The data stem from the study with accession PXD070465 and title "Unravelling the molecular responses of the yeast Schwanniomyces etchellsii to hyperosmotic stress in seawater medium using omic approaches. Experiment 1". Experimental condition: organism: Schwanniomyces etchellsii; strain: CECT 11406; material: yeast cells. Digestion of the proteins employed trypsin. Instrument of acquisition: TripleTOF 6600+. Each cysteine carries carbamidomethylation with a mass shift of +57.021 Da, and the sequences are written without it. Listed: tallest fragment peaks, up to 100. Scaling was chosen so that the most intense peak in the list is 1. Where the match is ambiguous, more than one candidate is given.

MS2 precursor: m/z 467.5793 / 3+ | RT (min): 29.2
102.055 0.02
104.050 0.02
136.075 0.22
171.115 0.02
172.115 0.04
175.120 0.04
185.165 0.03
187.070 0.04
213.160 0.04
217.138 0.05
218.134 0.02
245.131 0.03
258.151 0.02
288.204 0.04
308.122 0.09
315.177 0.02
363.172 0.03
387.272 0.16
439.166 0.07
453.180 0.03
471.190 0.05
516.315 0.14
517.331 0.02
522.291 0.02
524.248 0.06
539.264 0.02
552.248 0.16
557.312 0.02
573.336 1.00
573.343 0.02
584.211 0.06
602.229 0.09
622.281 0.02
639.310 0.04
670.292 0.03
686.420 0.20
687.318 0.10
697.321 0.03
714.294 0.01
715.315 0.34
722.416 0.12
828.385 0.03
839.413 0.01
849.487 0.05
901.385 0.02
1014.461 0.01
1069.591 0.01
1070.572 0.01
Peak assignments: 573.336: y_5 | 715.315: b_6 | 136.075: immonium Y | 686.420: y_6 | 552.248: b_5 | 387.272: y_3 | 516.315: y_4 | 687.318: a_6 | 308.122: internal-SGY | 471.190: internal-SGYY | 217.138: a_2 | 849.487: y_7 | 175.120: y_1 | 213.160: internal-VL | 187.070: internal-GE | 288.204: y_2 | 185.165: internal-VL-CO | 245.131: b_2 | 102.055: immonium E | 1014.461: b_9
Likeliest peptide: MISGYYLGEVLR (almost certain, 99%)
Modifications: none
Precursor mass error: -0.6 ppm
Share of listed intensity explained: 76%
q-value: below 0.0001
Precursor neutral mass: 1399.716 Da
Residues the ladder does not order: M1-I2, S3-Y5